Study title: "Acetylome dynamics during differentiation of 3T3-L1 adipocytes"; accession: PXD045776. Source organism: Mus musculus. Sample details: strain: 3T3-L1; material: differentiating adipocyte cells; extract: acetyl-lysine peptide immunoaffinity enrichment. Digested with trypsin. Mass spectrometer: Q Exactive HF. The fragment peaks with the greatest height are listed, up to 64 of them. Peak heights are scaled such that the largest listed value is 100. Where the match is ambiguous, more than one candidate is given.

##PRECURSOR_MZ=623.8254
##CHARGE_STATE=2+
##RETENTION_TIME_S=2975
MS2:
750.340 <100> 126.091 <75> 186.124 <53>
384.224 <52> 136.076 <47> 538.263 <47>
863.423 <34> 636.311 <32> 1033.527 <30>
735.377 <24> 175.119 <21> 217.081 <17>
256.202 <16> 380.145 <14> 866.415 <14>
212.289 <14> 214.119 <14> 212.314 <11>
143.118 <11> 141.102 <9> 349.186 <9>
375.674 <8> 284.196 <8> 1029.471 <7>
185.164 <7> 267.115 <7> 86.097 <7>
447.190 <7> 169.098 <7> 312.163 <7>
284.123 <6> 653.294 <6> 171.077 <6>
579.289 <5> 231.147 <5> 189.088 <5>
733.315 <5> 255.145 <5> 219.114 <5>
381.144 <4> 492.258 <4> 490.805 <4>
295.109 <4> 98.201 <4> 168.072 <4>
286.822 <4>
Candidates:
* NVK[+42.0106]LPDAYER	almost certain, 99%
Modifications: acetylation on K3 | Chemical formula: C55H87N15O18 | Calculated mass: 1245.6354 Da | Bonds covered: 6 of 9 | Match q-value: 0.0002 | Source protein: Glucose-6-phosphate 1-dehydrogenase X (G6pdx, Q00612) | Protein positions: 430-439 | Neutral mass: 1245.636 Da
Peak identities: 86.097 -> imm(L/I); 126.091 -> imm(K(ac)-17); 136.076 -> imm(Y); 143.118 -> imm(K(ac)); 175.119 -> y1; 186.124 -> a2; 214.119 -> b2; 256.202 -> internal K[+42.0106]L-28; 284.123 -> internal PDA; 284.196 -> internal K[+42.0106]L; 375.674 -> y6^2; 384.224 -> b3; 447.190 -> internal PDAY; 538.263 -> y4; 653.294 -> y5; 733.315 -> y6-17; 750.340 -> y6; 863.423 -> y7; 1033.527 -> y8
Likely co-fragmented peptide: TDYMVGSYGPR/2 at m/z 623.28, with 217.081 -> b2; 380.145 -> b3; 492.258 -> y4; 579.289 -> y5; 636.311 -> y6; 735.377 -> y7; 866.415 -> y8